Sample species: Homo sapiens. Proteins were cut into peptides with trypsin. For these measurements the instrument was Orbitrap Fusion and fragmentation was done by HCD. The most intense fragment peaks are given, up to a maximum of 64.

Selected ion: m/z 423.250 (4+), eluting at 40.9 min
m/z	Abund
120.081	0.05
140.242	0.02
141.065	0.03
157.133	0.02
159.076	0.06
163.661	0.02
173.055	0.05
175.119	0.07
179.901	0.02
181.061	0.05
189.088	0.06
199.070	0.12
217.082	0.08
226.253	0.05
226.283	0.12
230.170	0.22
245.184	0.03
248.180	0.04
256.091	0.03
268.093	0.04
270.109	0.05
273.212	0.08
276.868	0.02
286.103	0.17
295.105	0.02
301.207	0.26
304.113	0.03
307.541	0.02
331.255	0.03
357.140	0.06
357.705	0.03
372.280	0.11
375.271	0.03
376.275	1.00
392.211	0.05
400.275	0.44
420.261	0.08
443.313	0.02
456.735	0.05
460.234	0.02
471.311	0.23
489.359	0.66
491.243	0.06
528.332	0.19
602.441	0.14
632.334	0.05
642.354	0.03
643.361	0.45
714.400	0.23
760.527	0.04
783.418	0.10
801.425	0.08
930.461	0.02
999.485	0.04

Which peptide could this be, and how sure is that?
[TMT6plex]-AVAGDASESALLK[TMT6plex]
ID confidence: near certain, 99%

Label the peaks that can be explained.
376.28 = y1, 489.36 = y2, 643.36 = b5, 400.28 = b2, 301.21 = b1, 471.31 = b3, 714.40 = b6, 230.17 = cleaved tag, 528.33 = b4, 286.10 = int SES-H2O, 602.44 = y3, 199.07 = int SE-H2O, 372.28 = a2, 783.42 = b7-H2O, 217.08 = int SE, 273.21 = a1, 801.43 = b7, 159.08 = int AS, 189.09 = int SE-CO, 173.06 = int GD, 999.49 = b9-H2O, 141.07 = int AS-H2O, 304.11 = int SES, 245.18 = y2²⁺, 930.46 = b8, 443.31 = a3

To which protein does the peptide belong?
Sodium/potassium-transporting ATPase subunit alpha-1 (ATP1A1, P05023), residues 446 to 458.

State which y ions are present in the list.
y1, y2 and y3.

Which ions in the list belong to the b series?
b1, b2, b3, b4, b5, b6, b7 and b8.

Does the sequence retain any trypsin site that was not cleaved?
None.